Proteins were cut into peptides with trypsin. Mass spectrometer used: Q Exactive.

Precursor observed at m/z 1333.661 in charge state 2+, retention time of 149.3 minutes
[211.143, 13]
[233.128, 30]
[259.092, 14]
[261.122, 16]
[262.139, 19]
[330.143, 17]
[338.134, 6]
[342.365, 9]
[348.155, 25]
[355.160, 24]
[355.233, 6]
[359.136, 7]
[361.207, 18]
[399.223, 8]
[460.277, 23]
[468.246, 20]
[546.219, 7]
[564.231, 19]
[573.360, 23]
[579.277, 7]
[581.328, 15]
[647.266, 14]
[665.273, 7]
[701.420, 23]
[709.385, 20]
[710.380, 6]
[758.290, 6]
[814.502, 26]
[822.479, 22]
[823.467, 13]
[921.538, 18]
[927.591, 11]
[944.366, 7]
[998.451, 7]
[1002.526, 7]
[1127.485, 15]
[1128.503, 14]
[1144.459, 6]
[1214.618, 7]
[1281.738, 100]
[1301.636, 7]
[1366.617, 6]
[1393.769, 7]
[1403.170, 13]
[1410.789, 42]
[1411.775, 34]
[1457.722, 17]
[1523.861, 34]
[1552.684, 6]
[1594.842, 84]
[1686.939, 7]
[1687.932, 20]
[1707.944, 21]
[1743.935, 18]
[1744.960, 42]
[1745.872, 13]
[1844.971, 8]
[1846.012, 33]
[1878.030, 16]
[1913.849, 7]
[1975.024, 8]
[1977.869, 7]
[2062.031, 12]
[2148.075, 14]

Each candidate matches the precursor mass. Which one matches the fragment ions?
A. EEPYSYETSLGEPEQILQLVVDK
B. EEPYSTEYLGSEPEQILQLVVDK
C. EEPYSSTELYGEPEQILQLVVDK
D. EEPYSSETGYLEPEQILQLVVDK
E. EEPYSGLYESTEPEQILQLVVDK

Selected: D, EEPYSSETGYLEPEQILQLVVDK. Match counts for b and y ions: 11 for A, 11 for B, 12 for C, 15 for D and 12 for E.

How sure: almost certain, 99%
Assigned peaks: y11 (1281.738), y12 (1410.789), y13 (1523.861), y7 (814.502), int(PYS) (348.155), int(PEQ) (355.160), y4 (460.277), y6 (701.420), y5 (573.360), int(PEQI) (468.246), int(PEQILQ) (709.385), y2 (262.139), int(PYSSE) (564.231), y15 (1743.935), y3 (361.207), int(PYS-H2O) (330.143), int(PEQIL) (581.328), y19 (2148.075), b2 (259.092), y8 (927.591), y16 (1844.971), y12-NH3 (1393.769), int(PYSSET) (665.273), y14 (1686.939), int(QIL) (355.233), b3-H2O (338.134)